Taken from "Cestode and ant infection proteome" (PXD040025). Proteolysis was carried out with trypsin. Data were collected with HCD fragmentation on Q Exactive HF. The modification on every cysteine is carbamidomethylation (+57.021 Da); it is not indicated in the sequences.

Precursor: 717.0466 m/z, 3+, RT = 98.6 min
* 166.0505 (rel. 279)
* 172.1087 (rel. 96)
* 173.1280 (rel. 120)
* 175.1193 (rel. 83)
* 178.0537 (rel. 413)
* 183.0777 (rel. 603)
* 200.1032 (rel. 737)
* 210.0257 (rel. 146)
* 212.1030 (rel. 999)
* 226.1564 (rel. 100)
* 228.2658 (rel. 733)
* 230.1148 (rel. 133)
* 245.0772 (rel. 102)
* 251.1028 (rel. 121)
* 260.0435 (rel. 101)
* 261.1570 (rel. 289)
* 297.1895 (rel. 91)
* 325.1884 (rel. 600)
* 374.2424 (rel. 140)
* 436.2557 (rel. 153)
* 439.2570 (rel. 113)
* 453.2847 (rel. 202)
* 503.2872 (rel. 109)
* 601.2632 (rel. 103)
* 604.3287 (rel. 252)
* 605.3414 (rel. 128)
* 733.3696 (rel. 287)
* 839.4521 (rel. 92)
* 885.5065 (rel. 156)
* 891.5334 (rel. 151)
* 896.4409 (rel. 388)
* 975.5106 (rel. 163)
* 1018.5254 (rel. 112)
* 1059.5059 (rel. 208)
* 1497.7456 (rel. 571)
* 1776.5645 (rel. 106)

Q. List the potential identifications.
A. AQPNLKPLLDYYETELNK
Confidence in the match: firm
Alternative assignments: nothing close

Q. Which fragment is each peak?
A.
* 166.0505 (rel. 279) [?]
* 172.1087 (rel. 96) [a2]
* 173.1280 (rel. 120) [?]
* 175.1193 (rel. 83) [?]
* 178.0537 (rel. 413) [?]
* 183.0777 (rel. 603) [b2-NH3]
* 200.1032 (rel. 737) [b2]
* 210.0257 (rel. 146) [?]
* 212.1030 (rel. 999) [int PN]
* 226.1564 (rel. 100) [int KP]
* 228.2658 (rel. 733) [?]
* 230.1148 (rel. 133) [?]
* 245.0772 (rel. 102) [?]
* 251.1028 (rel. 121) [?]
* 260.0435 (rel. 101) [?]
* 261.1570 (rel. 289) [y2]
* 297.1895 (rel. 91) [?]
* 325.1884 (rel. 600) [int PNL]
* 374.2424 (rel. 140) [y3]
* 436.2557 (rel. 153) [?]
* 439.2570 (rel. 113) [int PLLD]
* 453.2847 (rel. 202) [int PNLK]
* 503.2872 (rel. 109) [y4]
* 601.2632 (rel. 103) [?]
* 604.3287 (rel. 252) [y5]
* 605.3414 (rel. 128) [?]
* 733.3696 (rel. 287) [y6]
* 839.4521 (rel. 92) [?]
* 885.5065 (rel. 156) [?]
* 891.5334 (rel. 151) [?]
* 896.4409 (rel. 388) [y7]
* 975.5106 (rel. 163) [y16 2+]
* 1018.5254 (rel. 112) [?]
* 1059.5059 (rel. 208) [y8]
* 1497.7456 (rel. 571) [y12]
* 1776.5645 (rel. 106) [?]

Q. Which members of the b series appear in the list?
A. b2.

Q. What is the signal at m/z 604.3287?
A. m/z 604.3287 is due to y5, that is, the last 5 residues (TELNK), charge 1+.